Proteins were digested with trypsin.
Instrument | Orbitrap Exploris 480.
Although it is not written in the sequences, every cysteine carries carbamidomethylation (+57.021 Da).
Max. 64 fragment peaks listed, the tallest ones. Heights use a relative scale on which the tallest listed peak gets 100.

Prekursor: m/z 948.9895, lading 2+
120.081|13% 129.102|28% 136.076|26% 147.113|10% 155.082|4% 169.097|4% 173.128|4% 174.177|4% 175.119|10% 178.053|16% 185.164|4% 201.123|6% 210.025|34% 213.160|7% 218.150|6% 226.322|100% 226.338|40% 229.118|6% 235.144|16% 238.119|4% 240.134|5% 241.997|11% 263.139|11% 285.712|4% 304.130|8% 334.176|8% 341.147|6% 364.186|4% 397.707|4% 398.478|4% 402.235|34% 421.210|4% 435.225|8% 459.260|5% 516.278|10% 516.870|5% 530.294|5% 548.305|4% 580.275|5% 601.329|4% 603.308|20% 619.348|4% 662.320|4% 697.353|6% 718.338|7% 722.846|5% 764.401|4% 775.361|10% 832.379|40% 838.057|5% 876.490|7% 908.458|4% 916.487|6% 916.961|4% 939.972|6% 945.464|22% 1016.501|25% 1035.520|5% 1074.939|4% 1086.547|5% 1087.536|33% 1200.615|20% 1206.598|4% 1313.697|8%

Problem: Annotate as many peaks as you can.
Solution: 147.113 -> y1 | 218.150 -> y2 | 402.235 -> y4 | 516.278 -> y5 | 603.308 -> y6 | 718.338 -> y7 | 775.361 -> y8 | 832.379 -> y9 | 945.464 -> y10 | 1016.501 -> y11 | 1087.536 -> y12 | 1200.615 -> y13 | 1313.697 -> y14 | 263.139 -> b2 | 334.176 -> b3 | 421.210 -> b4 | 697.353 -> b6 | 129.102 -> y1-H2O | 201.123 -> y2-NH3 | 235.144 -> a2 | 364.186 -> internal SYL | 435.225 -> internal ASYL | 136.076 -> imm(Y)

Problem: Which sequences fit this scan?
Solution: YVASYLLAALGGN[Deamidated]SNPSAK [0.99]

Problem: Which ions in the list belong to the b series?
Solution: b2, b3, b4 and b6.

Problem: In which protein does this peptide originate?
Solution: Large ribosomal subunit protein P2 (Rplp2, P02401), residues 3 to 21; the same sequence is also encoded elsewhere (other genes: 2).

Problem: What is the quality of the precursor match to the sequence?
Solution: Against the calculated m/z of 948.9887, the error is +0.8 ppm.

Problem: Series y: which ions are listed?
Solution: y1, y2, y4, y5, y6, y7, y8, y9, y10, y11, y12, y13 and y14.